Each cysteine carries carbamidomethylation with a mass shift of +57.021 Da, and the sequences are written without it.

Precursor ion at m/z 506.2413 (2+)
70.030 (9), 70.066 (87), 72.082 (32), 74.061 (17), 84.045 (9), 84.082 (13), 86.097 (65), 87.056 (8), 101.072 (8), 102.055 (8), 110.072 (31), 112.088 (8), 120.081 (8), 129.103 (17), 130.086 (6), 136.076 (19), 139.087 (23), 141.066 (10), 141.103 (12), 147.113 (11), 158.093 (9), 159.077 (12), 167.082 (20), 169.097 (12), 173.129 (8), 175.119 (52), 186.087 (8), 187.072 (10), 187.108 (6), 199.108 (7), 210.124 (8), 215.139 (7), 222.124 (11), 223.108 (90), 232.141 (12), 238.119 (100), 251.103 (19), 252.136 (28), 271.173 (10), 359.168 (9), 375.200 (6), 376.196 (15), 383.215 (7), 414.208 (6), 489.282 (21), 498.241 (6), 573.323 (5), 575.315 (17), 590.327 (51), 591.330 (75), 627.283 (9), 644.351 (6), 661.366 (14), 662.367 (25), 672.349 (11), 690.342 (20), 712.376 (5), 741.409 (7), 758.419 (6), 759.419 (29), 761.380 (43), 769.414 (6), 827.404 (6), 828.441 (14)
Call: SYADTVAER (prob. 0.99)
Calculated mass: 1010.4669 Da; Protein: DNA protection during starvation protein (dps, A0ABY3YXL0); Species: Streptomyces rimosus; Residues the ladder does not order: S1-Y2, T5-V6, A7-E8
Interpreted peaks:
- V immonium, 72.082
- T immonium, 74.061
- E-18 immonium, 84.045
- E immonium, 102.055
- R-17 immonium, 112.088
- Y immonium, 136.076
- y1-17, 158.093
- y1, 175.119
- a2, 223.108
- b2, 251.103
- y3, 375.200
- y5, 575.315
- y6, 690.342
- y7, 761.380

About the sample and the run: The sample derives from Streptomyces rimosus subsp. rimosus. Sample conditions: material: cells. The sample was digested using trypsin. Spectra were acquired on Q Exactive HF. Note that fragments of known charge are reported as if singly charged.